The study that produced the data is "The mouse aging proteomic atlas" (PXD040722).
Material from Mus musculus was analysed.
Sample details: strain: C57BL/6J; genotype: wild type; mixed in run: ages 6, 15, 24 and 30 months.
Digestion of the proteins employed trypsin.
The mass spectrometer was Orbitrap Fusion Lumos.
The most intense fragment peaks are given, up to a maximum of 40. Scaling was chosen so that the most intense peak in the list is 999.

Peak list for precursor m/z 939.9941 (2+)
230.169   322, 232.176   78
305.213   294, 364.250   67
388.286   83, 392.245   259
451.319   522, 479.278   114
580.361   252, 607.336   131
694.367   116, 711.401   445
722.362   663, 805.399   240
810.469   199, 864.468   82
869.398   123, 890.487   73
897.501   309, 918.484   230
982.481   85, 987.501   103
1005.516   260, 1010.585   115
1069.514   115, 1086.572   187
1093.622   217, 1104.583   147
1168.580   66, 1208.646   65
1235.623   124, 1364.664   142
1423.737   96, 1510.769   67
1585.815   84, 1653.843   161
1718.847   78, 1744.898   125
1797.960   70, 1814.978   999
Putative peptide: [TMTpro]-SSQDM[Oxidation]LSVMEK[TMTpro] [99%]
Mods: a TMTpro tag on the N-terminus, oxidation on M5 and a TMTpro tag on K11; Calculated monoisotopic mass: 1877.9724 Da; Mass error: +0.7 ppm; Share of listed intensity explained: 68%; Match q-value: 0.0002; Species: Mus musculus
Peak assignments: 305.213 tag ion | 364.250 a1 | 392.245 b1 | 451.319 y1 | 479.278 b2 | 580.361 y2 | 607.336 b3 | 694.367 a4 | 711.401 y3 | 722.362 b4 | 805.399 b5-CH4SO | 810.469 y4 | 869.398 b5 | 897.501 y5 | 918.484 b6-CH4SO | 982.481 b6 | 1005.516 b7-CH4SO | 1010.585 y6 | 1069.514 b7 | 1093.622 y7-CH4SO | 1104.583 b8-CH4SO | 1168.580 b8 | 1208.646 y8-CH4SO | 1235.623 b9-CH4SO | 1364.664 b10-CH4SO | 1423.737 y10-CH4SO